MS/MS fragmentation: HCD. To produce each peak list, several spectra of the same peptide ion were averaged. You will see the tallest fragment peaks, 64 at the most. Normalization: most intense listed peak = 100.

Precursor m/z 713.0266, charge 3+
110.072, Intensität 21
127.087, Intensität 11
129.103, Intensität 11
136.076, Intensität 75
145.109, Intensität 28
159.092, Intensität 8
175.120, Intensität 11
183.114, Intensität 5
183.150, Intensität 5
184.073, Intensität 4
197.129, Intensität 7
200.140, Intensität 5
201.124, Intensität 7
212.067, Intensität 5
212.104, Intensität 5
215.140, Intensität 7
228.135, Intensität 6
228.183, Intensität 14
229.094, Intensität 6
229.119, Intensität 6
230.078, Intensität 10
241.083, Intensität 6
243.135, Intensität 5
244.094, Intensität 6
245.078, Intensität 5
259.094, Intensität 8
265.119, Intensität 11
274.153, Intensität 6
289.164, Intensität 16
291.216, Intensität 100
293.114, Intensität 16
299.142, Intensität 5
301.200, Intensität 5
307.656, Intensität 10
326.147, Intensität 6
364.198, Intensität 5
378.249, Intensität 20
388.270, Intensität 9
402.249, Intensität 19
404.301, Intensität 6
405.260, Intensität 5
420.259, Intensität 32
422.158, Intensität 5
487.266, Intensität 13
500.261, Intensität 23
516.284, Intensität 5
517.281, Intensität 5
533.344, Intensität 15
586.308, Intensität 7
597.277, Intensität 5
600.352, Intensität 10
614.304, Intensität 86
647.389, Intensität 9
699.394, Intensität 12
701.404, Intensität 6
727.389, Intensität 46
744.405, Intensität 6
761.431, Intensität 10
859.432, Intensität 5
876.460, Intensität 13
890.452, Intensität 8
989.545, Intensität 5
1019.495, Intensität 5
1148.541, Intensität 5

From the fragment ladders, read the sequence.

From precursor m/z 713.0266 and charge 3+, the neutral mass comes to 2136.058 Da.

From a start of water plus a proton (19.018), the y ions read from the C-terminal end:
y1 291.216: +272.198 = K(+144.10)
y2 420.259: +129.043 = E
y3 533.344: +113.085 = L/I
y4 647.389: +114.045 = N
y5 761.431: +114.042 = N
y6 876.460: +115.029 = D
y7 989.545: +113.085 = L/I
Last y ion to MH+: 1147.52 = an unassigned stretch

For the b series, read from the N-terminus and start from a proton (1.007):
b2 289.164: +288.157 = possibly G + S, after taking off the terminal +144.10 (order not shown)
b4 500.261: +211.097 = possibly N + P (order not shown)
b5 614.304: +114.043 = N
b6 727.389: +113.085 = L/I
b7 890.452: +163.063 = Y
b8 1019.495: +129.043 = E
b9 1148.541: +129.046 = E

From these steps alone: <gap 288.157><gap 211.097>NLYEELDNNLEK[iTRAQ4plex]. Leu and Ile weigh the same, so both are written L.

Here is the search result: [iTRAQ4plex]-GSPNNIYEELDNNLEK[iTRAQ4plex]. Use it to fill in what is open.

288.157 Da is [iTRAQ4plex]-GS, whose residues add up to 288.156.
211.097 Da is PN, whose residues add up to 211.096.
Calculated mass 2136.058 Da; observed 2136.058 Da.

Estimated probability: 0.99
Matched peaks: {"Y immonium": 136.076, "whole tag": 145.109, "internal NI-CO": 200.140, "internal LD-CO": 201.124, "internal PN": 212.104, "internal EL-CO": 215.140, "internal NI": 228.135, "internal NN": 229.094, "internal LD": 229.119, "internal DN": 230.078, "internal EE-H2O": 241.083, "internal EL": 243.135, "internal EE": 259.094, "internal YE-CO": 265.119, "b2": 289.164, "y1": 291.216, "internal YE": 293.114, "internal SPN": 299.142, "internal PNN": 326.147, "y2-H2O": 402.249, "y2": 420.259, "internal YEE": 422.158, "b4": 500.261, "y3": 533.344, "a5": 586.308, "b5-NH3": 597.277, "b5": 614.304, "y4": 647.389, "a6": 699.394, "b6": 727.389, "y5-NH3": 744.405, "y5": 761.431, "y6-NH3": 859.432, "y6": 876.460, "b7": 890.452, "y7": 989.545, "b8": 1019.495, "b9": 1148.541}